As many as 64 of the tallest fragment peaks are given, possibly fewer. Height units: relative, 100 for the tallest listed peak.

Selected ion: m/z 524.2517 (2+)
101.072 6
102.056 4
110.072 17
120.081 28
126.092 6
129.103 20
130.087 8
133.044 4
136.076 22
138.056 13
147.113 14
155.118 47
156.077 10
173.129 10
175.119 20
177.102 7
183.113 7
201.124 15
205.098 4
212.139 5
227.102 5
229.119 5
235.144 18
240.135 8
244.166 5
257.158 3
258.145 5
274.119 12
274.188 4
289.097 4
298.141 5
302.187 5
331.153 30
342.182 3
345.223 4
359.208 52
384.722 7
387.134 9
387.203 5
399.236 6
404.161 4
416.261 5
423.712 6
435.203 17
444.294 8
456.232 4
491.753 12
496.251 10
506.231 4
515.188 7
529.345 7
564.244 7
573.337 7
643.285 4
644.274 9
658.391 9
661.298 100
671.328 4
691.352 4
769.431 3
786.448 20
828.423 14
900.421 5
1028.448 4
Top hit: GFS[Dehydrated]IPEC[Carbamidomethyl]QK
Confidence: 85%
Not ruled out: another sequence or form 15%
Modifications: dehydration on S3 and carbamidomethylation on C7 | Monoisotopic mass: 1046.4855 Da | Protein: Citrate synthase, mitochondrial (CS, O75390) | Position in protein: 95-103 | Organism: Homo sapiens | Measured neutral mass: 1046.489 Da
Identified fragments:
661.298: y5
359.208: a4
331.153: y5(2+)
120.081: imm. F
129.103: y1-H2O
435.203: y3
147.113: y1
274.119: b3
387.134: internal-PEC[Carbamidomethyl]
644.274: y5-NH3
130.087: y1-NH3
564.244: y4
177.102: a2
101.072: imm. Q
387.203: b4
258.145: y2-NH3
102.056: imm. E
133.044: imm. C(cam)
643.285: y5-H2O
205.098: b2

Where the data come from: Taxonomy: Homo sapiens. The protease here was trypsin. Fragmentation: HCD.